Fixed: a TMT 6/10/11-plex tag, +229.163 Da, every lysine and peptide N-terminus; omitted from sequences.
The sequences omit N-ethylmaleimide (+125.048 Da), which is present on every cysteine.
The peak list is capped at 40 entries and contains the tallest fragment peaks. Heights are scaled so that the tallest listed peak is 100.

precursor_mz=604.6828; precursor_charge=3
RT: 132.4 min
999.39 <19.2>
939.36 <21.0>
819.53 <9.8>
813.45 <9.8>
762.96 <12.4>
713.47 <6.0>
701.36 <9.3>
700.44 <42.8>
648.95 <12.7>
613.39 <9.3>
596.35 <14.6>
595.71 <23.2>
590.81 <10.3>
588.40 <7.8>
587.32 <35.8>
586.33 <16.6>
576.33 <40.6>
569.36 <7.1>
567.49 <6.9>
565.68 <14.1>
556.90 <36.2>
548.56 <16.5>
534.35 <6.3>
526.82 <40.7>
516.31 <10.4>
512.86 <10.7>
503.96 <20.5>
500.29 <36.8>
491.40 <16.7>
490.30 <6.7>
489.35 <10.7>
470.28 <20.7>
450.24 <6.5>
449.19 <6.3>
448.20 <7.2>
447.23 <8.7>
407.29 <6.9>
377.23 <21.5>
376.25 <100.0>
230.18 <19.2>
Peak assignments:
516.31 y4
587.32 y5
700.44 y6
813.45 y7
407.29 y7++
999.39 b7
556.90 b8++
613.39 b9++
648.95 b10++
713.47 b11++
762.96 b12++
819.53 b13++
569.36 y5-H2O
500.29 b7++ or y9++
588.40 y5 M+1
701.36 y6 M+1
Assignment: IVSCGNAIIAEVLR
Assignment confidence: 90%
Elemental formula: C77[13C]4H139N20[15N]O23S
Calculated mass: 1811.0178 Da
Backbone bonds with an ion: 7 of 13
Taxon: Mus musculus
Observed mass: 1811.027 Da
Residues the ladder does not order: I1-A7

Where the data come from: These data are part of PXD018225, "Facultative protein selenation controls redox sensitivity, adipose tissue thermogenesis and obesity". The biological material was derived from Mus musculus. The proteins were cleaved with trypsin. The instrument was LTQ Orbitrap Velos, and the fragmentation method was CID. Fragment masses are of low resolution, good to about 0.5 m/z.